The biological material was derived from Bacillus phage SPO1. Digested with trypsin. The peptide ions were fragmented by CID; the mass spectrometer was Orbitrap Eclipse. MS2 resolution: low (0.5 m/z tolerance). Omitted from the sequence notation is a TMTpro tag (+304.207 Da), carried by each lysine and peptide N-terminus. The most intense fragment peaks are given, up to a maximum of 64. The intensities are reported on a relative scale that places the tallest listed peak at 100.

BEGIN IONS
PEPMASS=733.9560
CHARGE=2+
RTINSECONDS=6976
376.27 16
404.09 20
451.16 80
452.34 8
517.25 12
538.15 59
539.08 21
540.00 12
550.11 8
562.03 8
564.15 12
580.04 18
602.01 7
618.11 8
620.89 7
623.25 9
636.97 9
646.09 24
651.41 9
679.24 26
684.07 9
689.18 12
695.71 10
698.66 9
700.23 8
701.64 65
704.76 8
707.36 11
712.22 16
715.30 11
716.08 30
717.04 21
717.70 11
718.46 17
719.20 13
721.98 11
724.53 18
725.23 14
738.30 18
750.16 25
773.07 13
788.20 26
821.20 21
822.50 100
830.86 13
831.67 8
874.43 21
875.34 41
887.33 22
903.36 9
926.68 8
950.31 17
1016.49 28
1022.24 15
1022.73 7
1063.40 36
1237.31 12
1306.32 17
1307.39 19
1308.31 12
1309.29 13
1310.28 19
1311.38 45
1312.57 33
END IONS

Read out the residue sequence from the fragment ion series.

The 2+ precursor ion, m/z 733.9560, has neutral mass 1465.897 Da.

The y ladder begins at 19.018 (water plus a proton) and is read from the C-terminus:
y1 451.16: +432.14 = K(+304.21)
y2 580.04: +128.88 = E
y3 679.24: +99.20 = V
y4 750.16: +70.92 = A
y5 821.20: +71.04 = A
y6 950.31: +129.11 = E
y7 1063.40: +113.09 = L/I
What is left from the last y ion to MH+: 403.50 = V with the terminal +304.21

b series, N-terminal end first, starting from the mass of a proton (1.007):
b1 404.09: +403.08 = V with the terminal +304.21
b2 517.25: +113.16 = L/I
b3 646.09: +128.84 = E
b5 788.20: +142.11 = a gap consistent with A + A
b6 887.33: +99.13 = V
b7 1016.49: +129.16 = E
Gap from the last b ion to MH+ - H2O: 432.40 = K(+304.21)

The peptide assignment is VLEAAVEK, for which the calculated mass is 1465.900 Da. The mass differences alone cannot distinguish L from I.

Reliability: near certain
Peak assignments:
- 404.09: b1
- 451.16: y1
- 452.34: y1 isotope
- 517.25: b2
- 562.03: y2-H2O
- 580.04: y2
- 618.11: a3
- 646.09: b3
- 679.24: y3
- 750.16: y4
- 788.20: b5
- 821.20: y5
- 887.33: b6
- 950.31: y6
- 1016.49: b7
- 1063.40: y7